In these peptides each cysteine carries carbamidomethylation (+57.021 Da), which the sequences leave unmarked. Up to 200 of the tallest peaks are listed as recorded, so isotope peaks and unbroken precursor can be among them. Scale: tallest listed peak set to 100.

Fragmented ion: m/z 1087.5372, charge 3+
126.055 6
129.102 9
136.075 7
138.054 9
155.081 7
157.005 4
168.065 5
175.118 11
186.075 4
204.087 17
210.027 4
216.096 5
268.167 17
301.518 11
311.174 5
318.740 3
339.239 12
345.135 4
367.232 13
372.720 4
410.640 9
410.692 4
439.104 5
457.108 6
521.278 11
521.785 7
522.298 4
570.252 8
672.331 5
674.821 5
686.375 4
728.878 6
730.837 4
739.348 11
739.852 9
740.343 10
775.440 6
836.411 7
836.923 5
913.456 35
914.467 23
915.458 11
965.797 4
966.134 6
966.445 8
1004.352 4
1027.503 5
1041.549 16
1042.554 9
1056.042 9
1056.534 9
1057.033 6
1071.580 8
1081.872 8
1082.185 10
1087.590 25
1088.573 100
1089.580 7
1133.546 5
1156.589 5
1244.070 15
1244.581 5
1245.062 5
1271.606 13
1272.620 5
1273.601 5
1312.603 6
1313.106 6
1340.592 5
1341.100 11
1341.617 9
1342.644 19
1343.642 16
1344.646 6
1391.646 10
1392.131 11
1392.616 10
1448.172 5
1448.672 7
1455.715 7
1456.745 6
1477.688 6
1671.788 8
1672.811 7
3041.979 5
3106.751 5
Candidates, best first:
1. GPLVLTGHGEGDSQDISAALADDKPMYALYR (almost certain, 99%)
Modified residues: none; Formula: C142H222N38O48S; Monoisotopic mass: 3259.5819 Da; Explained intensity: 36%; Measured neutral mass: 3259.590 Da; Order taken from the database: G1-P2, L5-T6, G7-H8, G9-D12, S13-Q14, D15-A19, P25-Y27, A28-Y30
Peak annotations: 175.118 = y1 +R, 522.298 = y4 +ALY, 913.456 = y7 +PMY, 1041.549 = y8 +K, 521.278 = y8^2, 1156.589 = y9 +D, 1271.606 = y10 +D, 1342.644 = y11 +A, 1455.715 = y12 +L, 1340.592 = y25^2, 155.081 = b2 +GP, 268.167 = b3 +L, 367.232 = b4 +V, 775.440 = b8, 1133.546 = b12, 674.821 = b14^2 +SQ, 339.239 = a4, 1081.872 = p-NH3^3, 739.348 = internal PMYALY, 136.075 = Y immonium, 521.785 = y8^2 isotope, 914.467 = y7 isotope, 1042.554 = y8 isotope, 1272.620 = y10 isotope, 1341.100 = y25^2 isotope, 1343.642 = y11 isotope, 1344.646 = y11 2nd isotope

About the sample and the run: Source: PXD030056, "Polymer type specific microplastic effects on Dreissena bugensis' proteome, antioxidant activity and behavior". The material is from Dreissena rostriformis bugensis. The sample: material: digestive gland. Enzyme: trypsin. Source instrument: Q Exactive HF-X.